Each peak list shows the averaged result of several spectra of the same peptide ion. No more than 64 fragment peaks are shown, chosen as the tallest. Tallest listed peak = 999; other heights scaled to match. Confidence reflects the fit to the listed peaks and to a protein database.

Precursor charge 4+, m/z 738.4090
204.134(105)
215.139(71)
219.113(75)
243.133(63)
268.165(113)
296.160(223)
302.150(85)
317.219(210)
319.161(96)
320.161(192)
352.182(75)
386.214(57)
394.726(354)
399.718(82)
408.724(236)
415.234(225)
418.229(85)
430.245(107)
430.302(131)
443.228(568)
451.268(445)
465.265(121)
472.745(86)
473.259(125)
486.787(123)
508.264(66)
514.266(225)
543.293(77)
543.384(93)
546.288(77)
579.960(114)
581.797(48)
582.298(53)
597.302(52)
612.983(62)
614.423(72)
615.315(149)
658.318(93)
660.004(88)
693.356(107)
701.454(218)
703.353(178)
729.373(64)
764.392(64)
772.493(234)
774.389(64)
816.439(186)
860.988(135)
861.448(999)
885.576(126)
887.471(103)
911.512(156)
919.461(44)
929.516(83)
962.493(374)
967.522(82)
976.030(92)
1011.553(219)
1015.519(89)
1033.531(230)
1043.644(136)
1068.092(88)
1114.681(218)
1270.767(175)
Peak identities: y3 at 317.22; y4 at 430.30; y5 at 543.38; y6 at 614.42; y7 at 701.45; y8 at 772.49; y9 at 885.58; y11 at 1043.64; y12 at 1114.68; y14 at 1270.77; y19²⁺ at 860.99; y20²⁺ at 911.51; y21²⁺ at 976.03; y22²⁺ at 1011.55; y23²⁺ at 1068.09; b4 at 473.26; b6 at 703.35; b6²⁺ at 352.18; b7 at 816.44; b7²⁺ at 408.72; b8 at 929.52; b8²⁺ at 465.27; b17³⁺ at 579.96; b18³⁺ at 612.98; b21²⁺ at 1033.53; y21-NH3²⁺ at 967.52; b7-H2O²⁺ at 399.72
Peptide: RMGKTEIIAETGAGQHGVASALASALLGLK
Conf.: 99%
Modifications: none | Formula: C127H220N38O40S | Monoisotopic mass: 2949.6070 Da | Cleavages seen: 18 of 29 | From protein: Tryptophan synthase beta chain (trpB, P0A879) | Taxon: Escherichia coli | Residues whose order the peaks leave open: R1-K4, T5-E6, G12-H16, S20-A21, G28-K30

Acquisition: This one is from Escherichia coli. The peptide ions were fragmented by HCD.